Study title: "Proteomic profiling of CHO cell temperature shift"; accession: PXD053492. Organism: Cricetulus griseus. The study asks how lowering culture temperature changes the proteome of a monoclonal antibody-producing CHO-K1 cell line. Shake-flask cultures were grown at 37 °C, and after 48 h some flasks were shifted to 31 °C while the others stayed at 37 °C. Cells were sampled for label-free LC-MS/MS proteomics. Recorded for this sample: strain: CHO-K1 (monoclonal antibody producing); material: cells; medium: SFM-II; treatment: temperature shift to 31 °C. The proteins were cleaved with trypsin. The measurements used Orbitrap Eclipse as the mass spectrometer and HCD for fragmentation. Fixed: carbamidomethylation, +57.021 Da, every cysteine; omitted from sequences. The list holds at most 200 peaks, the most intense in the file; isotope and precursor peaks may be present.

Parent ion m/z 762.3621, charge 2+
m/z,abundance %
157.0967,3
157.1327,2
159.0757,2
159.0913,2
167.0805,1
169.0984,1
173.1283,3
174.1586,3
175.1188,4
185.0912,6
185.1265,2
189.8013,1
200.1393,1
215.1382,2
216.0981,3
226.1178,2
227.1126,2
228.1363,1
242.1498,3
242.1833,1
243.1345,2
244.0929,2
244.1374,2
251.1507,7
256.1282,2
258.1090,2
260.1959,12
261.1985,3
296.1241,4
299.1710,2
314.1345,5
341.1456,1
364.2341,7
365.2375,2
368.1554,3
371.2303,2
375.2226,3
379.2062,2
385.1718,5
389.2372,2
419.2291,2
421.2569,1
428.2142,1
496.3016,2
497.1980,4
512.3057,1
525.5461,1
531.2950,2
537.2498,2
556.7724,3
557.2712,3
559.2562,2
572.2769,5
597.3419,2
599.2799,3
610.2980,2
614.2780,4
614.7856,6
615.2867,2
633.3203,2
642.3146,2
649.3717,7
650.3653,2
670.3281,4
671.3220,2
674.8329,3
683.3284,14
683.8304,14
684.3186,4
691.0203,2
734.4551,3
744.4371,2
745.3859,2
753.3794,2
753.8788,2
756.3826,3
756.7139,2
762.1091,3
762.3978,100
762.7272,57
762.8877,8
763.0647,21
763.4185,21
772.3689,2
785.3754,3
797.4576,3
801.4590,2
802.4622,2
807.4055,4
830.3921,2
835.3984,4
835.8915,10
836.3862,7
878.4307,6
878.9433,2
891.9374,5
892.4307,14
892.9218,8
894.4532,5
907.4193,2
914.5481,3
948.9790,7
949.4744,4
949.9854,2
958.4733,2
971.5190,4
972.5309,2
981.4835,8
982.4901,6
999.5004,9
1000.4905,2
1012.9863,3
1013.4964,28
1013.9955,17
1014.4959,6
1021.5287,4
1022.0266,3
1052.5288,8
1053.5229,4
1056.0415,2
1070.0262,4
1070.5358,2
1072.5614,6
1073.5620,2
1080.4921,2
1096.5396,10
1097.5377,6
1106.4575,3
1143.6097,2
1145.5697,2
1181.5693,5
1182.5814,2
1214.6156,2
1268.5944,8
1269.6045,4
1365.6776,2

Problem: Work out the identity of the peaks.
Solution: 260.1959 [y(2)] | 375.2226 [y(3)] | 894.4532 [y(8)] | 981.4835 [y(9)] | 1052.5288 [y(10)] | 1181.5693 [y(11)] | 1268.5944 [y(12)] | 683.3284 [y(13) 2+] | 159.0757 [b(2)] | 256.1282 [b(3)] | 242.1833 [y(2)-H2O] | 228.1363 [a(3)] | 261.1985 [y(2) iso1] | 683.8304 [y(13) 2+ iso1] | 982.4901 [y(9) iso1] | 1053.5229 [y(10) iso1] | 1182.5814 [y(11) iso1] | 1269.6045 [y(12) iso1]

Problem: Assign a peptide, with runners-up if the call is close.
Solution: SAPSEASSGDFLDLK (very strong, 99%)

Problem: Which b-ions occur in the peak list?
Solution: b2 and b3.

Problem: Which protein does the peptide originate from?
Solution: 5'(3')-deoxyribonucleotidase, cytosolic type (I79_000934, G3GTF3), residues 70 to 84 (other genes whose proteins hold it: 2).

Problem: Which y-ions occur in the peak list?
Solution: y2, y3, y8, y9, y10, y11, y12 and y13.

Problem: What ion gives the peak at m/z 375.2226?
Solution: m/z 375.2226 is y(3): the last 3 residues (DLK), charge 1+.